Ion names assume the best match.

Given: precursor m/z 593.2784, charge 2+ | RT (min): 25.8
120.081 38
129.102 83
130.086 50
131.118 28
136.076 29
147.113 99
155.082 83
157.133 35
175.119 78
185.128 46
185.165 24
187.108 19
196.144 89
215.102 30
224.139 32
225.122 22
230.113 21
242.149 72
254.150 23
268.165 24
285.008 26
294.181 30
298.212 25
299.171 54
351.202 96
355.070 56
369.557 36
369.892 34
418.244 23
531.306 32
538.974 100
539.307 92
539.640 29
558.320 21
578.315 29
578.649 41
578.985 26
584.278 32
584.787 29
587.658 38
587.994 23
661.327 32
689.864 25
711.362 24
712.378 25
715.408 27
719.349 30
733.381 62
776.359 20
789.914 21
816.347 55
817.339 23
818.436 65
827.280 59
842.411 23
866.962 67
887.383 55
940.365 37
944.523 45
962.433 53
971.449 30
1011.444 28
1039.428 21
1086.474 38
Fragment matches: [(129.10, "y1-H2O"), (130.09, "y1-NH3"), (147.11, "y1"), (187.11, "a2"), (215.10, "b2"), (584.28, "prec-H2O^2"), (711.36, "y6"), (827.28, "b7"), (842.41, "y7"), (940.37, "b8"), (971.45, "y8"), (1011.44, "a9"), (1039.43, "b9"), (1086.47, "y9")]
Shortlist:
1. VDEMSQDIVK, carrying a sodium ion in place of a proton (+21.982 Da) at an undetermined site	low, 60%
2. VDEEQM(ox)KYK	very low, 30%
The fragments do not clearly separate these candidates.

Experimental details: Sample: Homo sapiens. Sample conditions: strain: HBMEC (human brain microvascular endothelial cells). Cleaved with trypsin. Instrument: Q Exactive HF, HCD.